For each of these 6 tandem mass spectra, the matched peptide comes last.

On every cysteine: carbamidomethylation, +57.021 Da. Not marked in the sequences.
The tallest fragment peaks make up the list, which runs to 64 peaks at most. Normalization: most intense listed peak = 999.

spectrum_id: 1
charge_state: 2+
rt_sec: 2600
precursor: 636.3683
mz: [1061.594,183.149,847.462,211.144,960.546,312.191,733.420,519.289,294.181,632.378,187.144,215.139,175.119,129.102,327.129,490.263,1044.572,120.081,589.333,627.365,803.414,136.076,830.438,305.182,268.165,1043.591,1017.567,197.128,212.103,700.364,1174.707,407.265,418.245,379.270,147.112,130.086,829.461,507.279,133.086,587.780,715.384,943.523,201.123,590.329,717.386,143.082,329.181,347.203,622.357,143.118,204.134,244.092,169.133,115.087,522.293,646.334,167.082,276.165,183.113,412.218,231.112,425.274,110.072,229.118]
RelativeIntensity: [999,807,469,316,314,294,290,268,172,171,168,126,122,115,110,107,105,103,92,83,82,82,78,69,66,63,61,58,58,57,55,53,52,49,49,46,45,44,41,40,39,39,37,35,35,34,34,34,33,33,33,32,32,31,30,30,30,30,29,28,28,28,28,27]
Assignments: 175.119 (y1 +R), 276.165 (y2 +T), 347.203 (y3 +A), 418.245 (y4 +A), 519.289 (y5 +T), 632.378 (y6 +I), 733.420 (y7 +T), 847.462 (y8 +N), 960.546 (y9 +L), 1061.594 (y10 +T), 211.144 (b2 +PI), 312.191 (b3 +T), 425.274 (b4 +L), 830.438 (y8-NH3), 943.523 (y9-NH3), 1043.591 (y10-H2O), 1044.572 (y10-NH3), 294.181 (b3-H2O), 407.265 (b4-H2O), 522.293 (b5-NH3), 622.357 (b6-H2O), 183.149 (a2), 627.365 (prec-H2O(2+)), 115.087 (internal AA-CO), 143.082 (internal AA), 187.144 (internal IT-CO), 197.128 (internal IT-H2O), 215.139 (internal IT), 329.181 (internal TLN)
Rank 1: PITLNTITAATR (99%)
Modified residues: none; Neutral mass: 1270.722 Da; Residues the ladder does not order: P1-I2

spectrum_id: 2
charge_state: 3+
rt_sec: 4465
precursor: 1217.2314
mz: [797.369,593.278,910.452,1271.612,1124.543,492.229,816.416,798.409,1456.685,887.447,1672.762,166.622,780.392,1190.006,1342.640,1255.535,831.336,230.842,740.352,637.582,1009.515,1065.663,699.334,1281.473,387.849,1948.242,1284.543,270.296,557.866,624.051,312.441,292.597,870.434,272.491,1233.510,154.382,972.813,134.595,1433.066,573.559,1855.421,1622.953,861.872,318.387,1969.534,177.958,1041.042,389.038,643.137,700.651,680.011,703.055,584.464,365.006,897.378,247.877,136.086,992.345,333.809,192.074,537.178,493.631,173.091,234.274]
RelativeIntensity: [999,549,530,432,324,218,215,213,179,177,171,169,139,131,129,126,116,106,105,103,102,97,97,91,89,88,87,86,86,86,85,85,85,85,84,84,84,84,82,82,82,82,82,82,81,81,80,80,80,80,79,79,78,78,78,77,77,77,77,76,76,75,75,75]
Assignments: 492.229 (y4), 593.278 (y5 +T), 740.352 (y6 +F), 797.369 (y7 +G), 910.452 (y8 +L), 1009.515 (y9 +V), 1124.543 (y10 +D), 1271.612 (y11 +F), 1342.640 (y12 +A), 1456.685 (y13 +N), 1672.762 (y15 +TD), 816.416 (b8), 887.447 (b9 +A), 699.334 (b7-H2O), 798.409 (b8-H2O), 870.434 (b9-NH3), 173.091 (internal AT)
Rank 1: ISQGETTVASIDDAEELM[Oxidation]ATDNAFDVLGFTSEEK (90%)
Modified residues: oxidation on M18; Neutral mass: 3648.672 Da; Residues the ladder does not order: I1-V8, S10-A19, T20-D21, S31-K34

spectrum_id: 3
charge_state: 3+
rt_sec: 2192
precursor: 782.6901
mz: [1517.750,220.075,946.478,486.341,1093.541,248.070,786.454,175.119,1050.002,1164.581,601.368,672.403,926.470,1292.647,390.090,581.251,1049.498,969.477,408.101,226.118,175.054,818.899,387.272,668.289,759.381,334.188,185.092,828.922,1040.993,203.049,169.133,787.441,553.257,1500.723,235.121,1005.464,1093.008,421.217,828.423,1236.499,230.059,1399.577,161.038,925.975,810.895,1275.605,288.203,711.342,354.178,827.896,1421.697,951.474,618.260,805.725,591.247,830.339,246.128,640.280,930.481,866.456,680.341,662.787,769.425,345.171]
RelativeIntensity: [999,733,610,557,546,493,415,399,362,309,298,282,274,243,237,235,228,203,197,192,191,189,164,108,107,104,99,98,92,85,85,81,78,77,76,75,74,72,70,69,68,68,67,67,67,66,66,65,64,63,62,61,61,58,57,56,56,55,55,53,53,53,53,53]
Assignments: 175.119 (y1 +R), 288.203 (y2 +I), 387.272 (y3 +V), 486.341 (y4 +V), 601.368 (y5 +D), 672.403 (y6 +A), 786.454 (y7 +N), 946.478 (y8 +C), 1093.541 (y9 +F), 1164.581 (y10 +A), 1292.647 (y11 +Q), 1517.750 (y13 +PQ), 759.381 (y13(2+)), 827.896 (y14(2+) +H), 925.975 (y16(2+) +PV), 969.477 (y17(2+) +S), 1049.498 (y18(2+) +C), 1093.008 (y19(2+) +S), 248.070 (b2 +CS), 408.101 (b3 +C), 591.247 (b10(2+)), 1399.577 (b12 +AF), 769.425 (y7-NH3), 1275.605 (y11-NH3), 1500.723 (y13-NH3), 818.899 (y14-H2O(2+)), 1040.993 (y18-NH3(2+)), 230.059 (b2-H2O), 390.090 (b3-H2O), 618.260 (b11-NH3(2+)), 220.075 (a2), 185.092 (internal SP), 226.118 (internal PQ), 235.121 (internal HP), 334.188 (internal PVH), 354.178 (internal PQQ), 421.217 (internal SPVH), 926.470 (y16(2+)+i), 1050.002 (y18(2+)+i)
Rank 1: CSCSPVHPQQAFCNADVVIR with an M+1 precursor (90%)
Modified residues: only the fixed ones; Neutral mass: 2345.048 Da (M+1 peak); Residues the ladder does not order: P5-V6, P8-Q9

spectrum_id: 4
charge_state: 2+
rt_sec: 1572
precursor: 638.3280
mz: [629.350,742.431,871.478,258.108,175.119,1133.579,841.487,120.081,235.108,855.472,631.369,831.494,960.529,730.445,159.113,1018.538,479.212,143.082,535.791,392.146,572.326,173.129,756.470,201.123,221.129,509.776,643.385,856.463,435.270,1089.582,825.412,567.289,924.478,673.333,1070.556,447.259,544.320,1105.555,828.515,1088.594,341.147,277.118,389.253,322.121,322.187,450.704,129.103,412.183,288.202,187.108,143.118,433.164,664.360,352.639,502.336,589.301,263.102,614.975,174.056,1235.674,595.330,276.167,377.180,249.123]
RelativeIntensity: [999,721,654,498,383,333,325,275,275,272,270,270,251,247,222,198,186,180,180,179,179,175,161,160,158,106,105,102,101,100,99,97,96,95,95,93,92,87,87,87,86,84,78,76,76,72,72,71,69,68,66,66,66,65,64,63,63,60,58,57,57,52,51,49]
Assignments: 175.119 (y1 +R), 288.202 (y2 +L), 435.270 (y3 +F), 572.326 (y4 +H), 629.350 (y5 +G), 742.431 (y6 +I), 871.478 (y7 +E), 1018.538 (y8 +F), 509.776 (y8(2+)), 1133.579 (y9 +D), 567.289 (y9(2+)), 143.082 (b2 +AA), 258.108 (b3 +D), 412.183 (b8-H2O(2+)), 235.108 (internal DF-CO), 249.123 (internal FE-CO), 263.102 (internal DF), 277.118 (internal FE), 392.146 (internal DFE), 120.081 (F immonium)
Rank 1: AADFEIGHFLR (99%)
Modified residues: none; Neutral mass: 1274.641 Da; Residues the ladder does not order: none

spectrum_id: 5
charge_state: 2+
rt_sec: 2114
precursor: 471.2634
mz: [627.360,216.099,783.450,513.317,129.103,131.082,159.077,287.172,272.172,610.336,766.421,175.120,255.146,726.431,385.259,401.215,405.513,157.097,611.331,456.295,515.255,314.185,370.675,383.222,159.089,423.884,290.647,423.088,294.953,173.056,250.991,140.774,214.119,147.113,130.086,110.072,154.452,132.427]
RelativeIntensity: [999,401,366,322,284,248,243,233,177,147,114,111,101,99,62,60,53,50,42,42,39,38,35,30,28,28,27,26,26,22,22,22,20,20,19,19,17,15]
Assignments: 175.120 (y1 +R), 272.172 (y2 +P), 385.259 (y3 +L), 456.295 (y4 +A), 513.317 (y5 +G), 627.360 (y6 +N), 314.185 (y6(2+)), 726.431 (y7 +V), 783.450 (y8 +G), 159.077 (b2 +SA), 216.099 (b3 +G), 255.146 (y2-NH3), 610.336 (y6-NH3), 766.421 (y8-NH3), 131.082 (a2), 129.103 (internal GV-CO), 157.097 (internal GV), 214.119 (internal VN)
Rank 1: SAGVNGALPR (99%)
Modified residues: none; Neutral mass: 940.512 Da; Residues the ladder does not order: S1-A2

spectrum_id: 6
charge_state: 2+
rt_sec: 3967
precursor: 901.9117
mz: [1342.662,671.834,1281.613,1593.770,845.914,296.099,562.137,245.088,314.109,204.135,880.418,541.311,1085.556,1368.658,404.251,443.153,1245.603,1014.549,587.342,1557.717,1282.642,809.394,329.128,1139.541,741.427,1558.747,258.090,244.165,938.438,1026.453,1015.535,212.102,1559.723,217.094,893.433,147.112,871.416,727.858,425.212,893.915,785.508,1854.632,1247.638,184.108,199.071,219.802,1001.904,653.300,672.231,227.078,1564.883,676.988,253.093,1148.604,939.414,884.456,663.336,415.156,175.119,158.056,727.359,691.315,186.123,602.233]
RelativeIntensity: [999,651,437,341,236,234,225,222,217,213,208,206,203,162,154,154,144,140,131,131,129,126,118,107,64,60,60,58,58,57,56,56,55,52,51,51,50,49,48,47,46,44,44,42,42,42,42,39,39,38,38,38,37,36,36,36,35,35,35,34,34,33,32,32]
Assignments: 147.112 (y1 +K), 204.135 (y2 +G), 404.251 (y4 +SI), 541.311 (y5 +H), 741.427 (y7 +SL), 1014.549 (y9 +LC), 1245.603 (y11 +CA), 1342.662 (y12 +P), 671.834 (y12(2+)), 1558.747 (y14 +SE), 158.056 (b2 +[Carbamyl]-GG), 245.088 (b3 +S), 186.123 (y2-H2O), 727.359 (y13-H2O(2+)), 227.078 (b3-H2O), 314.109 (b4-H2O), 443.153 (b5-H2O), 217.094 (a3), 258.090 (internal PC), 329.128 (internal PCA), 425.212 (internal SLHS), 727.858 (y13-H2O(2+)+i)
Rank 1: [Carbamyl]-GGSSEPCALCSLHSIGK (99%)
Modified residues: carbamylation on the N-terminus; Neutral mass: 1801.809 Da; Residues the ladder does not order: G1-G2, S4-E5, C7-A8, L9-C10, S11-L12, S14-I15

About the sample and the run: Taxonomy: Homo sapiens. Fragmented using HCD.